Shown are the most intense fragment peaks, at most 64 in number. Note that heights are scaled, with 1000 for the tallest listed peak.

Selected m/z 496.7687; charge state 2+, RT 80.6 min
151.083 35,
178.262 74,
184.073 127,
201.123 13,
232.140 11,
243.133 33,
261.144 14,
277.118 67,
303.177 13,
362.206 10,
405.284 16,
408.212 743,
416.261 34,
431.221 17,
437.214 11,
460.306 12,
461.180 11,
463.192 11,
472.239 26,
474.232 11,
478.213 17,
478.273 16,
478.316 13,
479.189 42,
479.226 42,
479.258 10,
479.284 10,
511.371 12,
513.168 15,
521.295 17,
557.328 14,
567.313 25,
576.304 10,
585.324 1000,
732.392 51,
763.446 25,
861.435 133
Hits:
#1 AITEGIFEL (confidence 80%)
#2 VVSDAIFEL (confidence 10%)
Interpreted peaks for the leading candidate: y2-18 243.133, y2 261.144, internal-FE 277.118, y3 408.212, b5 472.239, y4 521.295, a6 557.328, b6-18 567.313, b6 585.324, b7 732.392, b8 861.435

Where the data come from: Organism(s): Homo sapiens. Experimental condition: material: brain tumor tissue; clinical group: medulloblastoma; extract: HLA class I immunoprecipitation (W6/32). No protease was used to prepare these peptides. MS/MS on Orbitrap Fusion Lumos, fragmentation by CID.